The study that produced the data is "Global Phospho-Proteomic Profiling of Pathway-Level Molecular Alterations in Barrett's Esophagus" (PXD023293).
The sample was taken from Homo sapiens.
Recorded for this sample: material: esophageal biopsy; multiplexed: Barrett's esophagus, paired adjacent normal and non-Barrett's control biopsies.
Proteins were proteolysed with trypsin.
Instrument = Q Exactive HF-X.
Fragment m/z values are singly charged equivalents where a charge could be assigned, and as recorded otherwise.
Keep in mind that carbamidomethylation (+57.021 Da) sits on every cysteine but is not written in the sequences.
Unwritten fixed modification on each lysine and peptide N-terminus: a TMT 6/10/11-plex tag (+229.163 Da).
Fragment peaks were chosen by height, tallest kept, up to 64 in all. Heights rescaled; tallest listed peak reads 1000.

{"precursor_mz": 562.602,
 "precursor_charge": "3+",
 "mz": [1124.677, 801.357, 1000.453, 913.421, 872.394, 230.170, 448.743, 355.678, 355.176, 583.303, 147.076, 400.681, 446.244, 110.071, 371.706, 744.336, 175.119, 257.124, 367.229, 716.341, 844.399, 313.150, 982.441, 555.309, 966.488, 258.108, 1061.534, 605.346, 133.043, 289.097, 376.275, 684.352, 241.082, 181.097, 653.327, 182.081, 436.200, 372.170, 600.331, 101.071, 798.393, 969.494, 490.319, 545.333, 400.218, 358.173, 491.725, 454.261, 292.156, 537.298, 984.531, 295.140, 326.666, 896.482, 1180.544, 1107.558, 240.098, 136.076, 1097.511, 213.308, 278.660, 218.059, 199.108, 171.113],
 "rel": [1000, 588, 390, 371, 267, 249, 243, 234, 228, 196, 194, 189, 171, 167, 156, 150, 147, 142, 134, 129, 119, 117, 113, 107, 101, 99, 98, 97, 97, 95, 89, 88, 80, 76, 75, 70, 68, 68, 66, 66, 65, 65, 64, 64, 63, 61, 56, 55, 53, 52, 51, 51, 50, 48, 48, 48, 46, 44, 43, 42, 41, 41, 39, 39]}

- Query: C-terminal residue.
  Glutamine (Q)

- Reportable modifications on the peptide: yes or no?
  No, nothing to report.

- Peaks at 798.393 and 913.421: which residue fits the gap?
  The distance between the peaks is 115.028, which fits the residue mass of aspartate (D), 115.027.

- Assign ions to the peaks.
  m/z 147.08: y1+
m/z 367.23: b1+
m/z 454.26: b2+
m/z 555.31: b3+
m/z 684.35: b4+
m/z 798.39: b5+
m/z 913.42: b6+
m/z 1000.45: b7+
m/z 1097.51: b8+
m/z 257.12: y2-H2O+
m/z 258.11: y2-NH3+
m/z 537.30: b3-H2O+
m/z 982.44: b7-H2O+
m/z 491.73: b7-H2O++
m/z 1180.54: b9-H2O+
m/z 295.14: internal PTN-H2O
m/z 313.15: internal PTN
m/z 101.07: imm Q
m/z 110.07: imm H
m/z 230.17: tag ion

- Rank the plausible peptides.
  HSTENDSPTNVQQ
Certainty: confident
Competing matches: -

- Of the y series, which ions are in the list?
  y1.

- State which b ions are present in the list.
  b1, b2, b3, b4, b5, b6, b7 and b8.

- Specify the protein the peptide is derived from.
  Protein farnesyltransferase/geranylgeranyltransferase type-1 subunit alpha (FNTA, P49354), residues 367 to 379.

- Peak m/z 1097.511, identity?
  m/z 1097.511 = b8+; the first 8 residues (HSTENDSP), charge 1+.